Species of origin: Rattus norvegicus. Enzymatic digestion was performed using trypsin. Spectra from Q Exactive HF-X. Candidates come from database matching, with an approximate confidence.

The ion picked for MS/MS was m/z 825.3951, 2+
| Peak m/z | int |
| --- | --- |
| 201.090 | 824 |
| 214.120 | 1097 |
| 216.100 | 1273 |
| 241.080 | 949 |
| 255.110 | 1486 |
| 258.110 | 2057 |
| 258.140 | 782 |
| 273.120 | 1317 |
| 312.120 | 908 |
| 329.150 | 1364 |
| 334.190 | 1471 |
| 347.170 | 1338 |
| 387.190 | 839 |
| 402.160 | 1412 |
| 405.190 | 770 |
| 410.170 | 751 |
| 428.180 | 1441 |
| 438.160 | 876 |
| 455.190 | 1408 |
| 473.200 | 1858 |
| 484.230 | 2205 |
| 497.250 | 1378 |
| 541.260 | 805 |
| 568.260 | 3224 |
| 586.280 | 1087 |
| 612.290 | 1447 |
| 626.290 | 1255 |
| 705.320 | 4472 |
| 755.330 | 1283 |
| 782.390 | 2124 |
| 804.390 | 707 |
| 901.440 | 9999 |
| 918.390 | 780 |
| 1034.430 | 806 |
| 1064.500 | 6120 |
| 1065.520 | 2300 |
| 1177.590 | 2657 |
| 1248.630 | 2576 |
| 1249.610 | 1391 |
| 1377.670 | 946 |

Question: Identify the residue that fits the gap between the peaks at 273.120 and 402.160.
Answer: The separation is 129.040, consistent with glutamate (E) at residue mass 129.043.

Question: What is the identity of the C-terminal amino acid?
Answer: K = lysine.

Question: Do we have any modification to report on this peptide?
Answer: The answer is no.

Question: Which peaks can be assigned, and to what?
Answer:
y4	568.260
y5 +H	705.320
y6 +V	804.390
y7 +P	901.440
y8 +Y	1064.500
y9 +L	1177.590
y10 +A	1248.630
y11 +E	1377.670
b3 +GSQ	273.120
b4 +E	402.160
b5 +A	473.200
b6 +L	586.280
y2-H2O	258.140
y3-H2O	387.190
b3-H2O	255.110
b5-H2O	455.190
int(SQ)	216.100
int(QE)	258.110
int(PVH)	334.190
int(YPVH)	497.250
int(PVHYE)	626.290

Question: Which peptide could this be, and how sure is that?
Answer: GSQEALYPVHYEEK
Estimated probability: 99%
Close rivals: none

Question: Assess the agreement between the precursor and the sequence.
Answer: Referenced to the computed m/z of 825.3939, the error is +1.4 ppm.

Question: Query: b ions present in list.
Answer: b3, b4, b5 and b6.

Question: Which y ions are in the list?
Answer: y4, y5, y6, y7, y8, y9, y10 and y11.

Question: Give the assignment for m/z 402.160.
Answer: Ion: b4. m/z: 402.160. Corresponds to the first 4 residues (GSQE), charge 1+.